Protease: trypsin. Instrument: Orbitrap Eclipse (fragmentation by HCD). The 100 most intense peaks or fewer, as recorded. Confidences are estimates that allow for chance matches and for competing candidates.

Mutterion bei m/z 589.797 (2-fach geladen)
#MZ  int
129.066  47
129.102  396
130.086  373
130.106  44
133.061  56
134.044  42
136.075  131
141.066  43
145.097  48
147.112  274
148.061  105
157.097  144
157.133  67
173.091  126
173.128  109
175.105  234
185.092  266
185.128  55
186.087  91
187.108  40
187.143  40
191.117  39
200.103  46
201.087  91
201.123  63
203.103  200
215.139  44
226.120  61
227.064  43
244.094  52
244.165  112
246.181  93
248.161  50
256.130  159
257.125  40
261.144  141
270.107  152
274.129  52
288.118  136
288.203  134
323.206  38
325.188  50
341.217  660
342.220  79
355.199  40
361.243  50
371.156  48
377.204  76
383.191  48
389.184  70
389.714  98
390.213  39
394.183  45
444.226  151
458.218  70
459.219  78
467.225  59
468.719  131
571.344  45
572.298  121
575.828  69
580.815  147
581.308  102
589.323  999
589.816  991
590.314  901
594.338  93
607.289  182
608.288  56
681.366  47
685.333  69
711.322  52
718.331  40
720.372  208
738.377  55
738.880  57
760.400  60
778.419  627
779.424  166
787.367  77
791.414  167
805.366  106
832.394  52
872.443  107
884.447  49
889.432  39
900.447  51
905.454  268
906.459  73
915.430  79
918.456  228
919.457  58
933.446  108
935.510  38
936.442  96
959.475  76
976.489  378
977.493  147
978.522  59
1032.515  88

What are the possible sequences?
- TTANAIYCPPK: firm, 99%

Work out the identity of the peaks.
y1-H2O = 129.102, y1-NH3 = 130.086, y1-H2O 13C = 130.106, immonium Y = 136.075, y1 = 147.112, a2 = 175.105, b2-H2O = 185.092, b2 = 203.103, y2 = 244.165, b3-H2O = 256.130, internal-ANA = 257.125, y3-H2O = 323.206, y3 = 341.217, y3 13C = 342.220, b4-NH3 = 371.156, y4 = 444.226, b5 = 459.219, b6 = 572.298, y5 = 607.289, y5 13C = 608.288, y6 = 720.372, y7 = 791.414, y8 = 905.454, y8 13C = 906.459, y9 = 976.489, y9 13C = 977.493

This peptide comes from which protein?
26S proteasome non-ATPase regulatory subunit 11 (Psmd11, A0A8C2M5J1), residues 195 to 205; the same sequence is also encoded elsewhere (other genes: 1).

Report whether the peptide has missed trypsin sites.
Count: 0.

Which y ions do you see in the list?
y1, y2, y3, y4, y5, y6, y7, y8 and y9.

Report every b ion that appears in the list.
b2, b5 and b6.